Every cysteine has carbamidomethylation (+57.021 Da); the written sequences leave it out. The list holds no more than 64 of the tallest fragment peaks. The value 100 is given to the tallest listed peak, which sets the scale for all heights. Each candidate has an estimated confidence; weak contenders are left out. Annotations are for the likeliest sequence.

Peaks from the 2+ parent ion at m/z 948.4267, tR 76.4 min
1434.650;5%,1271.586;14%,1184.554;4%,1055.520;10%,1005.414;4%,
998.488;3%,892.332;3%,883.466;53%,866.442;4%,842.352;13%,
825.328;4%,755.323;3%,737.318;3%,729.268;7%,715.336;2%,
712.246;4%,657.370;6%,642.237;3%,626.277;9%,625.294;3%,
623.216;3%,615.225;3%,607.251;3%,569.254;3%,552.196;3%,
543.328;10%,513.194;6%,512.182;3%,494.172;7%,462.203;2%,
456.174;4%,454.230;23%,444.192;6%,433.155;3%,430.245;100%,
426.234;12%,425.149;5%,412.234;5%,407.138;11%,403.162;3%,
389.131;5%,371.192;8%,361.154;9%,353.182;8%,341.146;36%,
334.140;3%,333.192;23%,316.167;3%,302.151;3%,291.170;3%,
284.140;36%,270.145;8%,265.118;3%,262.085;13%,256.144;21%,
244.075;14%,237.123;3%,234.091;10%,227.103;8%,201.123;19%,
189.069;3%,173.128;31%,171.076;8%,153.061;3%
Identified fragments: y3+ (430.245) | y7+ (883.466) | int. PW (284.140) | int. PEN (341.146) | a2+ (173.128) | int. PENI (454.230) | y2+ (333.192) | int. PW-CO (256.144) | b2+ (201.123) | y11+ (1271.586) | int. CT-H2O (244.075) | int. CT (262.085) | int. CTY-H2O (407.138) | y9+ (1055.520) | int. CT-CO (234.091) | y4+ (543.328) | b3+ (361.154) | int. PE (227.103) | y5+ (657.370) | b4-H2O+ (444.192) | int. CTY (425.149) | y12+ (1434.650) | y3-H2O+ (412.234) | int. SEGD (389.131) | y10+ (1184.554) | y7-NH3+ (866.442) | int. DPEN (456.174) | int. TY-CO (237.123) | y2-NH3+ (316.167) | b5-H2O+ (607.251) | int. TY (265.118) | y8+ (998.488) | int. CTYS (512.182) | b4+ (462.203)
Call: SICTYSEGDPENIPWK (confidence 0.99)
Modified residues: only the fixed ones
Elemental formula: C83H122N20O29S
Calculated monoisotopic mass: 1894.8407 Da
Precursor error: -1.0 ppm
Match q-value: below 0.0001
From protein: Glyceraldehyde-3-phosphate dehydrogenase (g.32510, A0A1B6ENF3)
Position in protein: 128-143
Precursor neutral mass: 1894.839 Da

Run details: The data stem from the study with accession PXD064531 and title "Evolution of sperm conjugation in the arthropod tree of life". Sample conditions: organism: Cuerna striata; material: spermatostyles (pooled from several males); extract: SDS-PAGE gel slice, in-gel tryptic digest; fraction: gel slice 3. Cleavage enzyme: trypsin. Instrument used: Orbitrap Fusion Lumos.